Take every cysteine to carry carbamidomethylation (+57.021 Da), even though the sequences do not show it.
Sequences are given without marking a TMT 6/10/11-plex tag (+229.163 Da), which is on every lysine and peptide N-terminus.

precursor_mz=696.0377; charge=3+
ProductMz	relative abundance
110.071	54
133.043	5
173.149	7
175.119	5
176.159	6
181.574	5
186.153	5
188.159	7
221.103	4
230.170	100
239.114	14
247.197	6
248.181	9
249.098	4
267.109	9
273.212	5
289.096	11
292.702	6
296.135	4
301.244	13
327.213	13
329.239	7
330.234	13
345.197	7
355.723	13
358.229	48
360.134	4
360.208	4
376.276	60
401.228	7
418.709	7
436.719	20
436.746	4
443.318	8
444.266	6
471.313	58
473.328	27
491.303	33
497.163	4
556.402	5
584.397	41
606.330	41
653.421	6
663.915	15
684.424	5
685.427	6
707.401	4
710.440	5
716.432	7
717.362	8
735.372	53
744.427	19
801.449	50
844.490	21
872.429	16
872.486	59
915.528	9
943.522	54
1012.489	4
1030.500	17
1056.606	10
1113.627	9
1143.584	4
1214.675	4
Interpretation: QLLCGAAIGTHEDDK [99%]
Modified residues: only the fixed ones
Monoisotopic mass: 2085.0930 Da
Mass error: -0.8 ppm
Explained intensity: 81%
Protein: Inosine-5'-monophosphate dehydrogenase 2 (Impdh2, P24547)
Neutral mass: 2085.091 Da
Order taken from the database: none
Explained peaks: 110.071 is immonium H, 133.043 is immonium C(cam), 221.103 is int. TH-H2O, 230.170 is whole tag, 239.114 is int. TH, 249.098 is int. HE-H2O, 267.109 is int. HE, 289.096 is int. CGA, 296.135 is int. GTH, 330.234 is a1, 358.229 is b1, 360.134 is int. CGAA, 376.276 is y1, 436.719 is y5^2+, 443.318 is a2, 471.313 is b2, 491.303 is y2, 497.163 is int. HEDD, 556.402 is a3, 584.397 is b3, 606.330 is y3, 716.432 is a4, 717.362 is y4-H2O, 735.372 is y4, 744.427 is b4, 801.449 is b5, 844.490 is a6, 872.429 is y5, 872.486 is b6, 915.528 is a7, 943.522 is b7, 1012.489 is y7-H2O, 1030.500 is y7, 1056.606 is b8, 1113.627 is b9, 1143.584 is y8, 1214.675 is b10

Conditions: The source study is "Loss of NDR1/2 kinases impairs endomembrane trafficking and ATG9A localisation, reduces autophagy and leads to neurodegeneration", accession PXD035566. Derived from Mus musculus. The sample: strain: C57BL/6J background; material: hippocampus; time: postnatal day 20; extract: total proteome (phospho-enrichment flow-through), high-pH reversed-phase fraction; tmt mix: 5 control and 5 Ndr1/2 double knockout hippocampi; fraction: high-pH fraction 4. The enzyme used for digestion was trypsin. Recorded with HCD fragmentation (instrument: Orbitrap Eclipse).